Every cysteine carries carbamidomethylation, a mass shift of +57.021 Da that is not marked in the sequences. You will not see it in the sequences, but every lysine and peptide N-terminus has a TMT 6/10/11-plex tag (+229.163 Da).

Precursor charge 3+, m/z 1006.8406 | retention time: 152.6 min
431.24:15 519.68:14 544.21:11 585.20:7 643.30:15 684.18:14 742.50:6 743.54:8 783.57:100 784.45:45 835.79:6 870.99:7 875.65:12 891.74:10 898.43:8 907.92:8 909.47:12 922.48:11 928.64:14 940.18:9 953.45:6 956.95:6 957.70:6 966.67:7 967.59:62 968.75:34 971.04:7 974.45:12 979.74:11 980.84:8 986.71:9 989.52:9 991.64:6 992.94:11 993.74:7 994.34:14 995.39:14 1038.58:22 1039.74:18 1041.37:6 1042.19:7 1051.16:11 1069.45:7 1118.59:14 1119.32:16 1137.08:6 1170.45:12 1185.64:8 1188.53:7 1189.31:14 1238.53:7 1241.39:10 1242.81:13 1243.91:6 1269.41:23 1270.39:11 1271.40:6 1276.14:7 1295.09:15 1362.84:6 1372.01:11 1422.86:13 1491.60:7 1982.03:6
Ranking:
  LLEVVPNCSDMCEGFAPQVVLGQAR (0.99)
Calculated mass: 3017.4976 Da; Error: +0.8 ppm; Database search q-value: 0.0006; From protein: Uncharacterized protein (PAPYR_5217, A0ABQ8UI76); Location: 62-86; Taxon: Paratrimastix pyriformis; Precursor neutral mass: 3017.500 Da; Order taken from the database: L1-E3, P6-N7, C8-E13, P17-Q18, G22-A24
Peak annotations:
783.57  b5
967.59  y9
784.45  b5 13C
968.75  y9 13C
1038.58  y10
1039.74  y10 13C
431.24  y4
1295.09  b21 2+
643.30  y6
994.34  b7
519.68  y10 2+
684.18  b4
1118.59  y20 2+
1242.81  y12
1422.86  b24 2+
544.21  y5
1185.64  y11
1188.53  b19 2+
966.67  a7
585.20  b3
1243.91  y12 13C
742.50  y7

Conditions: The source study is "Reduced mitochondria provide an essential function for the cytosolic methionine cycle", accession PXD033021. Taxon: Paratrimastix pyriformis. The sample: material: cells; tmt channels: differential centrifugation subcellular fractions (LOPIT). Digestion protease: trypsin. Fragmentation by CID; spectra measured on Orbitrap Fusion. Low-resolution MS/MS; allow 0.5 m/z on fragment masses.